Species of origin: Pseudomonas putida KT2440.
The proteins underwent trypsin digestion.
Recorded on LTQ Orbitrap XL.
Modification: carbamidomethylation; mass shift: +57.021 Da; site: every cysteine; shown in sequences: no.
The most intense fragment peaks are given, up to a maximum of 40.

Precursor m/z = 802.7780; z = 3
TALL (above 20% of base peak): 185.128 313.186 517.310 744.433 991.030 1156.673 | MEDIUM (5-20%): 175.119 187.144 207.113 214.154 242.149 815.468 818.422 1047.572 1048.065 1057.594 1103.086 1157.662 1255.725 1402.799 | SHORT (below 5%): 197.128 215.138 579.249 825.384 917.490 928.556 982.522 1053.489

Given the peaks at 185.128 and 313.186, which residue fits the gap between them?
Gap: 128.058 | Match: glutamine (Q) | Residue mass: 128.059

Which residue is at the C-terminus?
Arginine, written R.

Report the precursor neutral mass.
In daltons, 2405.312, from (m/z − 1.00728) × 3.

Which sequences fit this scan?
AIQLPDTQHFVVELANLGVSVR (99%)

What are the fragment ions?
[(175.119, "y1 +R"), (517.310, "y5"), (744.433, "y7 +NL"), (815.468, "y8 +A"), (928.556, "y9 +L"), (1057.594, "y10 +E"), (1156.673, "y11 +V"), (1255.725, "y12 +V"), (1402.799, "y13 +F"), (991.030, "y18^2+"), (1047.572, "y19^2+ +L"), (185.128, "b2 +AI"), (313.186, "b3 +Q"), (982.522, "y18-17^2+"), (1103.086, "y20-17^2+"), (214.154, "internal IQ-28"), (242.149, "internal IQ"), (579.249, "internal PDTQH"), (1048.065, "y19^2+ M+1")]

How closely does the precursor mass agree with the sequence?
Since the calculated m/z is 802.7762, the error works out to +2.3 ppm.

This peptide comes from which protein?
Metal ABC transporter ATPase (PP_4933, Q88D94), residues 47 to 68.

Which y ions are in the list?
y1, y5, y7, y8, y9, y10, y11, y12, y13, y18 and y19.

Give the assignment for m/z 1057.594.
The peak at m/z 1057.594 is the ion y10, which here means the last 10 residues (ELANLGVSVR), charge 1+.